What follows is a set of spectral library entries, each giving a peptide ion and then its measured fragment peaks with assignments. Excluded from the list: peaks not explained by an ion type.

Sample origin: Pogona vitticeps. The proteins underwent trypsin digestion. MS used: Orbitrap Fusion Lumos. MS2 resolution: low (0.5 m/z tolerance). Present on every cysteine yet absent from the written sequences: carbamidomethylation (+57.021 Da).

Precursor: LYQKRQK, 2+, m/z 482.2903
-----
249.18 [45] <a2>
257.21 [4] <y2-H2O>
275.20 [3] <y2>
277.18 [10] <b2>
344.27 [21] <y5(2+)>
387.26 [2] <b3-H2O>
405.33 [6] <b3>
425.92 [83] <y6(2+)>
431.29 [22] <y3>
473.53 [68] <parent-H2O(2+)>
559.38 [49] <y4>
669.45 [10] <y5-H2O>
670.43 [22] <y5-NH3>
687.45 [100] <y5>
817.55 [8] <b6>
850.51 [31] <y6>
-----
Probability correct: 0.99

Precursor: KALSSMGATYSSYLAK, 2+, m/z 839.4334
-----
218.32 [28] <y2>
313.34 [19] <b3>
331.37 [22] <y3>
494.41 [19] <y4>
581.49 [21] <y5>
618.46 [26] <b6>
668.53 [34] <y6>
675.45 [18] <b7>
746.47 [26] <b8>
830.62 [69] <parent-H2O(2+)>
847.49 [28] <b9>
932.61 [50] <y8>
1003.62 [35] <y9>
1010.62 [32] <b10>
1042.58 [25] <y10-H2O>
1060.59 [100] <y10>
1079.65 [22] <b11-H2O>
1097.60 [26] <b11>
1166.65 [45] <b12-H2O>
1184.64 [43] <b12>
1191.63 [59] <y11>
1278.66 [70] <y12>
1329.71 [25] <b13-H2O>
1347.66 [58] <b13>
1365.69 [99] <y13>
1460.74 [34] <b14>
1478.72 [62] <y14>
1531.77 [26] <b15>
1549.82 [55] <y15>
-----
Probability correct: 0.99

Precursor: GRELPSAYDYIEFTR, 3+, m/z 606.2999
-----
175.11 [6] <y1>
276.28 [6] <y2>
333.34 [7] <y5(2+)>
347.32 [7] <b7-H2O(2+)>
356.43 [9] <b7(2+)>
423.30 [26] <y3>
437.62 [9] <b8(2+)>
456.28 [15] <b4>
495.18 [5] <b9(2+)>
534.31 [16] <y4-H2O>
552.33 [80] <y4>
622.27 [13] <b6-H2O>
640.36 [20] <b6>
665.40 [69] <y5>
681.45 [7] <y11(2+)>
683.37 [24] <a7>
711.45 [71] <b7>
828.48 [58] <y6>
846.51 [9] <a8>
925.50 [7] <y7-H2O>
943.43 [65] <y7>
989.47 [100] <b9>
1106.55 [23] <y8>
1152.53 [39] <b10>
1264.61 [5] <y10>
-----
Probability correct: 0.99

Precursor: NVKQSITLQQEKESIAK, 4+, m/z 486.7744
-----
186.22 [11] <a2>
443.14 [10] <b8(2+)>
482.43 [34] <parent-H2O(4+)>
531.03 [26] <y9(2+)>
547.46 [10] <y5>
557.40 [34] <b5>
587.50 [36] <y10(2+)>
638.09 [100] <y11(2+)>
670.54 [11] <b6>
675.45 [10] <y6>
694.55 [8] <y12(2+)>
804.43 [12] <y7>
915.56 [8] <y16(2+) or y8-NH3>
932.53 [20] <y8>
1060.61 [12] <y9>
-----
Probability correct: 0.99